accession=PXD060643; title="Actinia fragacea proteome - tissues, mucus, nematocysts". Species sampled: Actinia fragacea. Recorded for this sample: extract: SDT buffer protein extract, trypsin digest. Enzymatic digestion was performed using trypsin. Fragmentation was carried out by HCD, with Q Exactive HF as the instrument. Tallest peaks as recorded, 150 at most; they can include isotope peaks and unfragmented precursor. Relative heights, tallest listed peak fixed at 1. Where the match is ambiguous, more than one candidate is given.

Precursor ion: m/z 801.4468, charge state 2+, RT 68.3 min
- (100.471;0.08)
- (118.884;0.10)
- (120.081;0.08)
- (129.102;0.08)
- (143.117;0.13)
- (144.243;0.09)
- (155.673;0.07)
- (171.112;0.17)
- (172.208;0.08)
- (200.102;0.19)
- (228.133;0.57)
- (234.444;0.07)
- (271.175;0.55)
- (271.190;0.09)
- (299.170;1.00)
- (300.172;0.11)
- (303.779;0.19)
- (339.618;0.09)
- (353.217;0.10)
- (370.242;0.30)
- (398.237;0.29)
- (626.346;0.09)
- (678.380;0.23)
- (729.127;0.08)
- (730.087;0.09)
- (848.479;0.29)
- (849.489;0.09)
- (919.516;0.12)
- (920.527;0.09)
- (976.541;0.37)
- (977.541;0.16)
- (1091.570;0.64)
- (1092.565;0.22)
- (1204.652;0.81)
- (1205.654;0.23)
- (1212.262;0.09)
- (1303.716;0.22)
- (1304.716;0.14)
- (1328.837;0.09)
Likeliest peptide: VAGAVIDGAGLGFDVLK (very strong, 99%)
PTMs: none | Chemical formula: C73H120N18O22 | Share of listed intensity explained: 85% | Bond coverage: 9 of 16 | Measured neutral mass: 1600.879 Da | Specificity: one end was not made by the enzyme | Order taken from the database: V1-A2, G10-L11, G12-K17
Peaks accounted for:
| m/z | ion |
|---|---|
| 120.08 | imm. F |
| 129.10 | y1-H2O |
| 143.12 | a2 |
| 171.11 | b2 |
| 200.10 | internal AGA |
| 228.13 | b3 |
| 271.18 | a4 |
| 299.17 | b4 |
| 300.17 | b4 iso1 |
| 370.24 | a5 |
| 398.24 | b5 |
| 626.35 | b7 |
| 678.38 | y6 |
| 848.48 | y8 |
| 849.49 | y8 iso1 |
| 919.52 | y9 |
| 920.53 | y9 iso1 |
| 976.54 | y10 |
| 977.54 | y10 iso1 |
| 1091.57 | y11 |
| 1092.57 | y11 iso1 |
| 1204.65 | y12 |
| 1205.65 | y12 iso1 |
| 1303.72 | y13 |
| 1304.72 | y13 iso1 |